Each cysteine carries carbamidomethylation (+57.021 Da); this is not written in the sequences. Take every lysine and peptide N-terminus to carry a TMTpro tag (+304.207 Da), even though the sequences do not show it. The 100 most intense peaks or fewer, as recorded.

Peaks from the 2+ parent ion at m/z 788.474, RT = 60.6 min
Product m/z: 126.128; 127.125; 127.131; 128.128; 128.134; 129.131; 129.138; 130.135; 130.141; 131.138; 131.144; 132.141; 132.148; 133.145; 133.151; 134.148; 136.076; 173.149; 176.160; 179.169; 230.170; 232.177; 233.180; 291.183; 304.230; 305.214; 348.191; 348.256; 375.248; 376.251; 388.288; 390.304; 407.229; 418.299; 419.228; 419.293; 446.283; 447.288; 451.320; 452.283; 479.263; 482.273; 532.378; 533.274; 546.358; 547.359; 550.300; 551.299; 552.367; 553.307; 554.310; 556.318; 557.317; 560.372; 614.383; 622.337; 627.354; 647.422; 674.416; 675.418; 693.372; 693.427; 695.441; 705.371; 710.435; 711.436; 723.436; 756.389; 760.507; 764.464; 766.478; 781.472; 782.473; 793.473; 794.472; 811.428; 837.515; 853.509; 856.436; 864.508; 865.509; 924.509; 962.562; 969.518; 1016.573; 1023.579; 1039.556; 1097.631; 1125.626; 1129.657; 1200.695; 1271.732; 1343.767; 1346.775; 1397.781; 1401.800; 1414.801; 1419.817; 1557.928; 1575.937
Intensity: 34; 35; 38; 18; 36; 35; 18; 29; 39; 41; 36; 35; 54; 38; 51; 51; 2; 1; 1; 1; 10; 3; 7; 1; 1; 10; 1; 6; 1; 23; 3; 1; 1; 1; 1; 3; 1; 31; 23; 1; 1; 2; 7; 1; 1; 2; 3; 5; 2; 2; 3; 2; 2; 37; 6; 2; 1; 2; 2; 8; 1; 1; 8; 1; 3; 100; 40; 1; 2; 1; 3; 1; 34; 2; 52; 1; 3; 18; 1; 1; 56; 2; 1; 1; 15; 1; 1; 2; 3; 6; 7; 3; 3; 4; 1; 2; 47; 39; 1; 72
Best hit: AALYAAPYK
Confidence: 99%
Lower-ranked matches: none in contention
Formula: C63[13C]14H120N12[15N]4O18
Matched intensity: 86%
Bond coverage: 8 of 8
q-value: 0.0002
Precursor neutral mass: 1574.933 Da
Order not fixed by the main ion series: none
What each peak is: 711.436 (y3) | 1575.937 (precursor) | 865.509 (b6) | 132.148 (tag reporter) | 794.472 (b5) | 134.148 (tag reporter) | 133.151 (tag reporter) | 131.138 (tag reporter) | 723.436 (b4) | 130.141 (tag reporter) | 127.131 (tag reporter) | 133.145 (tag reporter) | 560.372 (b3) | 128.134 (tag reporter) | 131.144 (tag reporter) | 129.131 (tag reporter) | 132.141 (tag reporter) | 127.125 (tag reporter) | 782.473 (y4) | 126.128 (tag reporter) | 447.288 (b2) | 130.135 (tag reporter) | 376.251 (b1) | 451.320 (y1) | 128.128 (tag reporter) | 853.509 (y5) | 129.138 (tag reporter) | 1016.573 (y6) | 305.214 (intact tag) | 695.441 (a4) | 1200.695 (y8) | 532.378 (a3) | 614.383 (y2) | 348.256 (a1) | 1129.657 (y7) | 837.515 (a6) | 1125.626 (b8) | 419.293 (a2) | 766.478 (a5) | 136.076 (imm Y) | 1097.631 (a8) | 693.427 (y3-H2O) | 348.191 (int(ALY)) | 764.464 (y4-H2O) | 419.228 (int(ALYA)) | 962.562 (b7)

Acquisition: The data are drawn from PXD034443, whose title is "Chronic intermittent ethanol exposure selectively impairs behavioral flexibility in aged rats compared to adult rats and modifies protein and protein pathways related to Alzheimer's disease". Organism of origin: Rattus norvegicus. Recorded for this sample: material: hippocampus; time: young adult (8 weeks old at start); tmt mix: ethanol gavage and water gavage rats; fraction: 16. The proteins underwent trypsin digestion. For these measurements the instrument was Q Exactive HF.